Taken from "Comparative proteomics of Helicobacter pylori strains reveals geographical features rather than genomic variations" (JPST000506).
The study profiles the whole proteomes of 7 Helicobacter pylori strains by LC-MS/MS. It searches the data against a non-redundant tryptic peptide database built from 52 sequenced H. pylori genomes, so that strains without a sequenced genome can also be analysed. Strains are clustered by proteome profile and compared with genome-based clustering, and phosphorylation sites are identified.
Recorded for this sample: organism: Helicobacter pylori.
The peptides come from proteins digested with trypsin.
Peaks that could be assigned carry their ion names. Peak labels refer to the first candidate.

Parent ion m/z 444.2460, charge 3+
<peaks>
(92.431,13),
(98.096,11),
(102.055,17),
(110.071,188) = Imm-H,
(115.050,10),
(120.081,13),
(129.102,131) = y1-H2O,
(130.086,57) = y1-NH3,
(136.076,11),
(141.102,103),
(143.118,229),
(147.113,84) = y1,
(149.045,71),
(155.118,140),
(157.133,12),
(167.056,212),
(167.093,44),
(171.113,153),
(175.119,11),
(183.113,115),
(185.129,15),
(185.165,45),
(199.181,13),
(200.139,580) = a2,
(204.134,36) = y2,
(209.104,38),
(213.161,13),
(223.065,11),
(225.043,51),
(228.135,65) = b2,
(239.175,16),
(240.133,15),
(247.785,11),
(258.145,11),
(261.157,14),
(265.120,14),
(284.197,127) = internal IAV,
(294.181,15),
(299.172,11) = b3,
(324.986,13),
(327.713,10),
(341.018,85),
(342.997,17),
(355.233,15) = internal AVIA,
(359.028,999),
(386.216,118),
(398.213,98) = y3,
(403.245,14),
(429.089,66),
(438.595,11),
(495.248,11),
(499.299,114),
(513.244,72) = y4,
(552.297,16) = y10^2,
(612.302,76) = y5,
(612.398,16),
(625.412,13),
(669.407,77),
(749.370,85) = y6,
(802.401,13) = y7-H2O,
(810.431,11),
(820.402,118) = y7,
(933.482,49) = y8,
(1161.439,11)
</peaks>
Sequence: NIAVIAHVDH[Carbamidomethyl]GK
Certainty: fair